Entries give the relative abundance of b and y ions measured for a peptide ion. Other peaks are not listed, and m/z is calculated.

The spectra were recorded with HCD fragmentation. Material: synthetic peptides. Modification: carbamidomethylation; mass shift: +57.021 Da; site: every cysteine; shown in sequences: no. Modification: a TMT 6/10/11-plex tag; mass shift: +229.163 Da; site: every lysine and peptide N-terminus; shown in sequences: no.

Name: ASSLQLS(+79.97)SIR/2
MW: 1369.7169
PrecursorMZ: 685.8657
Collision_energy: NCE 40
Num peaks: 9
175.119 100 y1
288.203 12 y2
301.207 41 b1
375.235 17 y3
388.239 28 b2
475.271 56 b3
588.355 62 b4
716.414 62 b5
829.498 7 b6

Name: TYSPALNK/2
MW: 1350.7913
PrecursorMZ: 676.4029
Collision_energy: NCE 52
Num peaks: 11
331.218 100 b1
376.276 27 y1
490.319 19 y2
494.281 33 b2
581.313 25 b3
603.403 8 y3
674.440 4 y4
678.366 2 b4
749.403 7 b5
771.493 5 y5
858.525 1 y6

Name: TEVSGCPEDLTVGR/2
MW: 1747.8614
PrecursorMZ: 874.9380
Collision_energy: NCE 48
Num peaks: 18
175.119 57 y1
232.140 25 y2
331.218 60 b1
432.257 54 y4
460.260 100 b2
545.341 62 y5
559.329 36 b3
646.361 24 b4
660.367 11 y6
703.382 25 b5
789.410 2 y7
863.413 20 b6
886.463 7 y8
1089.508 2 b8
1103.515 2 y10
1190.547 3 y11
1204.535 6 b9
1289.615 2 y12